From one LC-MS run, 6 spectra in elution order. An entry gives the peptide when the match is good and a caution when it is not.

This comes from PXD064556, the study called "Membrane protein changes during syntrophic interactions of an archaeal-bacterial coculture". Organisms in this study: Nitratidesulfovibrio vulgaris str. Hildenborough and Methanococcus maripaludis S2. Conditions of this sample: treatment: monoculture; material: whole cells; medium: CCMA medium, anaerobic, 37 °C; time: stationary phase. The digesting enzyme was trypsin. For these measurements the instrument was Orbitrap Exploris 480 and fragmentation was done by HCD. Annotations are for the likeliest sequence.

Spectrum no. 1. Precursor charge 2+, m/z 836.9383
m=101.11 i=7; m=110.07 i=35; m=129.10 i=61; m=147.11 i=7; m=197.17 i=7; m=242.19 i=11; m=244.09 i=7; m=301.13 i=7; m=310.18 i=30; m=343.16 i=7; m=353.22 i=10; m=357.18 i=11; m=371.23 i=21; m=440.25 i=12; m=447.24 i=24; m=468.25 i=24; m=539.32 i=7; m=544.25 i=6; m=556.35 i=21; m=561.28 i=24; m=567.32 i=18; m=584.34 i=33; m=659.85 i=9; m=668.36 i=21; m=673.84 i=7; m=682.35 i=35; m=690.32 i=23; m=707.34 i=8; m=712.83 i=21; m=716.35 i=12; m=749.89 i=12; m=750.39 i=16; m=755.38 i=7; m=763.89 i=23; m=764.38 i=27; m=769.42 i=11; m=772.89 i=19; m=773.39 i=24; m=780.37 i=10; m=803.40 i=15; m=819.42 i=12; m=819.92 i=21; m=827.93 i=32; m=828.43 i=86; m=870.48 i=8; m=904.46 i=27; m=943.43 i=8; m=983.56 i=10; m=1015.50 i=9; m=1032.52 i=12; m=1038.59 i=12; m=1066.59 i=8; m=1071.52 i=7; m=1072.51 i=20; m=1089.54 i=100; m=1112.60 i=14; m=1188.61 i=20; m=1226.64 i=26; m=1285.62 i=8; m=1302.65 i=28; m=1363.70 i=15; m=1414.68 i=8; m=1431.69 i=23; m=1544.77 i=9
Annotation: 101.11 (a(1)) | 110.07 (immonium H) | 129.10 (y(1)-H2O) | 147.11 (y(1)) | 242.19 (b(2)) | 244.09 (internal-EN) | 301.13 (internal-HY) | 310.18 (y(2)) | 343.16 (internal-ENV) | 353.22 (b(3)-H2O) | 357.18 (internal-LEN) | 371.23 (b(3)) | 447.24 (y(3)) | 468.25 (b(4)-NH3) | 544.25 (y(4)-NH3) | 556.35 (a(5)) | 561.28 (y(4)) | 567.32 (b(5)-NH3) | 584.34 (b(5)) | 673.84 (b(12)-NH3(2+)) | 682.35 (b(12)(2+)) | 690.32 (y(5)) | 707.34 (y(12)-H2O(2+)) | 716.35 (y(12)(2+)) | 755.38 (b(13)-NH3(2+)) | 763.89 (b(13)(2+)) | 764.38 (y(13)-NH3(2+)) | 769.42 (b(7)) | 772.89 (y(13)(2+)) | 773.39 (y(13)(2+) 13C) | 803.40 (y(6)) | 827.93 (precursor-H2O(2+)) | 828.43 (precursor-NH3(2+)) | 870.48 (b(8)) | 904.46 (y(7)) | 983.56 (b(9)) | 1032.52 (y(8)) | 1071.52 (y(9)-H2O) | 1072.51 (y(9)-NH3) | 1089.54 (y(9)) | 1112.60 (b(10)) | 1188.61 (y(10)) | 1226.64 (b(11)) | 1285.62 (y(11)-NH3) | 1302.65 (y(11)) | 1363.70 (b(12)) | 1431.69 (y(12)) | 1544.77 (y(13))
Sequence: KLENVGQTIENHYK (99%)
Elemental formula: C73H117N21O24
Matched intensity: 84%
Backbone bonds with an ion: 13 of 13
Organism: Methanococcus maripaludis

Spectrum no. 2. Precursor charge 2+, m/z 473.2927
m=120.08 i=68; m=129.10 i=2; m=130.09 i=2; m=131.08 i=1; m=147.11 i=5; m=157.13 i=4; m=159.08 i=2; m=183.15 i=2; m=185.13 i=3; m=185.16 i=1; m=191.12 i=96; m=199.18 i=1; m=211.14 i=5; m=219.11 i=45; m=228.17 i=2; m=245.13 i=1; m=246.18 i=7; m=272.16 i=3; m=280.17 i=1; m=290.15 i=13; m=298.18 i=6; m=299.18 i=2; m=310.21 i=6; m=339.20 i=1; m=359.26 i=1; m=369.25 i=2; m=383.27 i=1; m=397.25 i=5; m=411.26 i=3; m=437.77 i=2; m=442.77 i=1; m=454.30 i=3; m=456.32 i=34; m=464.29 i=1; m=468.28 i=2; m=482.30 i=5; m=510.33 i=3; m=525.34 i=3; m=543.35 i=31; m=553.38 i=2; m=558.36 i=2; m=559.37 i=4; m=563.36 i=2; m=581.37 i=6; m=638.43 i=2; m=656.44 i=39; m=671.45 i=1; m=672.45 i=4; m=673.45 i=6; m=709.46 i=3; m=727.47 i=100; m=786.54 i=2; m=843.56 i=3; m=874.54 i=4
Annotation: 290.15 (y(2)) | 456.32 (b(4)) | 464.29 (precursor-H2O(2+)) | 638.43 (b(6)-H2O) | 656.44 (b(6))
Sequence: KITIVTDR (60%)

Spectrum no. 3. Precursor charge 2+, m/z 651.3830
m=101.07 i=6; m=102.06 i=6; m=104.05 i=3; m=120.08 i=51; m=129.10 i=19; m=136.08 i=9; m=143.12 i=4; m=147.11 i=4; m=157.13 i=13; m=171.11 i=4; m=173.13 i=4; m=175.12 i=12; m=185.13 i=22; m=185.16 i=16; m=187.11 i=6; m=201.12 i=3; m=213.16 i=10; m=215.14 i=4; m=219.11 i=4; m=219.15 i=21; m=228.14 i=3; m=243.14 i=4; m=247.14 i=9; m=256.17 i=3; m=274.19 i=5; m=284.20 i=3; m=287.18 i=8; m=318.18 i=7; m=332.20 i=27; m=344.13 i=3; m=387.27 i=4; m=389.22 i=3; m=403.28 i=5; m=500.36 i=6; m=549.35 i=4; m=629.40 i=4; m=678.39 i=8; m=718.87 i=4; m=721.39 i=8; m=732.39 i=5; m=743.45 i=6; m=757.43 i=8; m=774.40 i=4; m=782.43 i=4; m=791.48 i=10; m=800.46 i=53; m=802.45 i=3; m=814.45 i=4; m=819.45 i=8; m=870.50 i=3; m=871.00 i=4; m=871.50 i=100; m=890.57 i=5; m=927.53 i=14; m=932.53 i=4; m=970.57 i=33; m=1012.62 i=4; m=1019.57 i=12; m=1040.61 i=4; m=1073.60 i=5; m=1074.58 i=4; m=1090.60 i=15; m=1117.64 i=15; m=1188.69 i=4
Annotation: 102.06 (immonium E) | 120.08 (immonium F) | 143.12 (internal-VA-CO) | 157.13 (a(2)) | 171.11 (internal-VA) | 175.12 (y(1)) | 185.13 (b(2)) | 215.14 (internal-EL-CO) | 219.11 (internal-AF) | 219.15 (internal-FV-CO) | 228.14 (internal-VAG) | 243.14 (internal-EL) | 247.14 (internal-FV) | 274.19 (y(2)) | 318.18 (internal-AFV) | 332.20 (b(3)) | 387.27 (y(3)) | 389.22 (internal-AFVA) | 500.36 (y(4)) | 629.40 (y(5)) | 800.46 (y(7)) | 871.50 (y(8)) | 970.57 (y(9)) | 1117.64 (y(10))
Sequence: LAFVAGNELIVR (99%)
Elemental formula: C60H100N16O16
Matched intensity: 62%
Backbone bonds with an ion: 9 of 11
Organism: Methanococcus maripaludis
Likely co-fragmented peptide: VLASIEETLSIK, charge 2, m/z 651.88; its peaks: 147.11 (y(1)) | 213.16 (b(2)) | 284.20 (b(3)) | 819.45 (y(7)) | 932.53 (y(8)) | 1019.57 (y(9)) | 1090.60 (y(10))

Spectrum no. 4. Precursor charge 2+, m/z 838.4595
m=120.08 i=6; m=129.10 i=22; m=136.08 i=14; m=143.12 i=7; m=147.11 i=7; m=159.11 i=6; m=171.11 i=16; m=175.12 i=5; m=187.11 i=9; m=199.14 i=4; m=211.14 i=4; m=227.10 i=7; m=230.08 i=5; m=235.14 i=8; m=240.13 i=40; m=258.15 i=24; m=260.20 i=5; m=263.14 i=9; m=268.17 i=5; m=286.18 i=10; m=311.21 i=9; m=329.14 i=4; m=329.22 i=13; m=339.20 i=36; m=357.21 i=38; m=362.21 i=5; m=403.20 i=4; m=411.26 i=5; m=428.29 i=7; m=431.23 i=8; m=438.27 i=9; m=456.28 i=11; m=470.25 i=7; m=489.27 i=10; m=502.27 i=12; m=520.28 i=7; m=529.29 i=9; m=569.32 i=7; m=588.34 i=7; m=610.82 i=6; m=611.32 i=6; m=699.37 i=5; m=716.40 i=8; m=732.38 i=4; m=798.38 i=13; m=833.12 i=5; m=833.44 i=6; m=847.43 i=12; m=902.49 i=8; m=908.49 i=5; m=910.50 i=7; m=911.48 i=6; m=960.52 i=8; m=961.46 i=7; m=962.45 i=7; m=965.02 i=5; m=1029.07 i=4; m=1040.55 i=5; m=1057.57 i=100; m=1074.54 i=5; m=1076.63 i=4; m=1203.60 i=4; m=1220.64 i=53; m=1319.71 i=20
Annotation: 129.10 (y(1)-H2O) | 136.08 (immonium Y) | 143.12 (a(2)) | 147.11 (y(1)) | 159.11 (internal-SV-CO) | 171.11 (b(2)) | 187.11 (internal-SV) | 199.14 (internal-VV) | 211.14 (internal-PL) | 230.08 (internal-ND) | 235.14 (internal-VY-CO) | 240.13 (b(3)-H2O) | 258.15 (b(3)) | 260.20 (y(2)) | 263.14 (internal-VY) | 268.17 (internal-SVV-H2O) | 286.18 (internal-SVV) | 329.22 (a(4)) | 339.20 (b(4)-H2O) | 357.21 (b(4)) | 362.21 (internal-VVY) | 428.29 (a(5)) | 438.27 (b(5)-H2O) | 456.28 (b(5)) | 470.25 (internal-PLMQ) | 489.27 (y(4)) | 529.29 (y(9)(2+)) | 569.32 (internal-PLMQV) | 610.82 (y(10)(2+)) | 611.32 (y(10)(2+) 13C) | 699.37 (y(6)-NH3) | 716.40 (b(7)) | 847.43 (y(7)) | 960.52 (b(9)) | 1040.55 (y(9)-NH3) | 1057.57 (y(9)) | 1203.60 (y(10)-NH3) | 1220.64 (y(10)) | 1319.71 (y(11))
Sequence: VASVVYPLMQVNDIK (99%)
Elemental formula: C76H126N18O22S
Matched intensity: 78%
Backbone bonds with an ion: 11 of 14
Organism: Methanococcus maripaludis

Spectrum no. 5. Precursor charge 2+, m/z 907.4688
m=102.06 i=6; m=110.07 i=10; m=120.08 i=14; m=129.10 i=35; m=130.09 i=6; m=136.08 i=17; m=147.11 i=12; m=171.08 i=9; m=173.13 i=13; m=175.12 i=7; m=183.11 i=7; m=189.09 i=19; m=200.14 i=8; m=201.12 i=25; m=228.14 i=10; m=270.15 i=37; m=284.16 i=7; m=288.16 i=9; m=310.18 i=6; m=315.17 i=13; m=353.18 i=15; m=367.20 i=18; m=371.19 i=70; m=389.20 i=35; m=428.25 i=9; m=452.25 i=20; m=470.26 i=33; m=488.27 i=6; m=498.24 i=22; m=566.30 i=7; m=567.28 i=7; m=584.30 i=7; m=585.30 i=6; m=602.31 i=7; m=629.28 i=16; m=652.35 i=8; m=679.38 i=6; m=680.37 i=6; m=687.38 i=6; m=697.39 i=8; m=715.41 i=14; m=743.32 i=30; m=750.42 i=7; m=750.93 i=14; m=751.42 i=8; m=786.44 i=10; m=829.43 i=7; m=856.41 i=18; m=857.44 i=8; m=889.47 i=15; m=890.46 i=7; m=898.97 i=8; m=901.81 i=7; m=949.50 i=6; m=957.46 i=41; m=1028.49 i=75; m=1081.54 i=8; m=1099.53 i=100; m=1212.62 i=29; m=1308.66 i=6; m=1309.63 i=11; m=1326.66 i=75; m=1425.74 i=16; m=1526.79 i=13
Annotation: 129.10 (y(1)-H2O) | 130.09 (y(1)-NH3) | 136.08 (immonium Y) | 147.11 (y(1)) | 171.08 (b(2)-H2O) | 173.13 (internal-TV-CO) | 183.11 (internal-TV-H2O) | 189.09 (b(2)) | 200.14 (internal-NL-CO) | 201.12 (internal-TV) | 228.14 (internal-NL) | 270.15 (b(3)-H2O) | 288.16 (b(3)) | 310.18 (y(2)) | 315.17 (internal-TVN) | 367.20 (y(3)) | 371.19 (b(4)-H2O) | 389.20 (b(4)) | 428.25 (internal-TVNL) | 470.26 (b(5)-H2O) | 488.27 (b(5)) | 498.24 (y(4)) | 584.30 (b(6)-H2O) | 585.30 (b(6)-NH3) | 602.31 (b(6)) | 629.28 (y(5)) | 697.39 (b(7)-H2O) | 715.41 (b(7)) | 743.32 (y(6)) | 786.44 (b(8)) | 856.41 (y(7)) | 957.46 (y(8)) | 1028.49 (y(9)) | 1081.54 (y(10)-H2O) | 1099.53 (y(10)) | 1212.62 (y(11)) | 1308.66 (y(12)-H2O) | 1309.63 (y(12)-NH3) | 1326.66 (y(12)) | 1425.74 (y(13)) | 1526.79 (y(14))
Sequence: STVTVNLAATLNMMGYK (99%)
Elemental formula: C78H132N20O25S2
Matched intensity: 82%
Backbone bonds with an ion: 15 of 16
Organism: Methanococcus maripaludis

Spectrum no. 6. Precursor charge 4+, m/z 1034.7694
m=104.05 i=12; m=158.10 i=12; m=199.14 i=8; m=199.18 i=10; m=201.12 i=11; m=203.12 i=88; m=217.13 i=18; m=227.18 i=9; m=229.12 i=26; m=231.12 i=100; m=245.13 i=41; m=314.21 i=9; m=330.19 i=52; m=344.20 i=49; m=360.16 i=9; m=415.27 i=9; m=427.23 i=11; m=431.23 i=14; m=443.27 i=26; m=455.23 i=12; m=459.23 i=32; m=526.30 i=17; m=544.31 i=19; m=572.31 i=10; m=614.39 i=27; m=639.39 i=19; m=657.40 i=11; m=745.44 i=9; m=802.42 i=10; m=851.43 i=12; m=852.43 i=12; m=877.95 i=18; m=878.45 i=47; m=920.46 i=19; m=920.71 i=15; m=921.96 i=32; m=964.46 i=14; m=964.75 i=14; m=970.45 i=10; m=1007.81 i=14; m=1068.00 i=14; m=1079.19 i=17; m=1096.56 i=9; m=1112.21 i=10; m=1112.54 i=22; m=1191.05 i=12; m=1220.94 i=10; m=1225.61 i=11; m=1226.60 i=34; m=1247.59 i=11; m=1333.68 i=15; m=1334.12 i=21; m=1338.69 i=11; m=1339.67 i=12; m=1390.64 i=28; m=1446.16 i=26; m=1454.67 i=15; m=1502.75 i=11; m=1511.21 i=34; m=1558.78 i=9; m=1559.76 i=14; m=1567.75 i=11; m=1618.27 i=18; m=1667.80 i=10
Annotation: 104.05 (immonium M) | 199.14 (internal-VV) | 199.18 (internal-IL-CO) | 201.12 (internal-VT) | 203.12 (a(2)) | 217.13 (internal-PF-CO) | 227.18 (internal-IL) | 229.12 (internal-VE) | 231.12 (b(2)) | 245.13 (internal-PF) | 314.21 (internal-VTI) | 330.19 (b(3)) | 344.20 (internal-PFV) | 431.23 (a(4)) | 443.27 (internal-PFVV) | 459.23 (b(4)) | 544.31 (internal-PFVVT) | 614.39 (y(5)) | 657.40 (internal-PFVVTI) | 745.44 (y(6)) | 802.42 (b(7)) | 1007.81 (y(25)(3+)) | 1068.00 (y(17)(2+)) | 1079.19 (y(27)(3+)) | 1112.21 (y(28)(3+)) | 1112.54 (y(28)(3+) 13C) | 1191.05 (y(19)(2+)) | 1226.60 (y(31)(3+)) | 1247.59 (y(20)(2+)) | 1390.64 (y(23)(2+)) | 1446.16 (y(24)-NH3(2+)) | 1454.67 (y(24)(2+)) | 1511.21 (y(25)(2+)) | 1567.75 (b(27)(2+)) | 1618.27 (y(27)(2+)) | 1667.80 (y(28)(2+))
Sequence: MVVEPFVVTILQNGDIFVHDYEESEENEKMPKKEI (90%)
Elemental formula: C185H287N43O60S2
Matched intensity: 67%
Backbone bonds with an ion: 14 of 34
Organism: Methanococcus maripaludis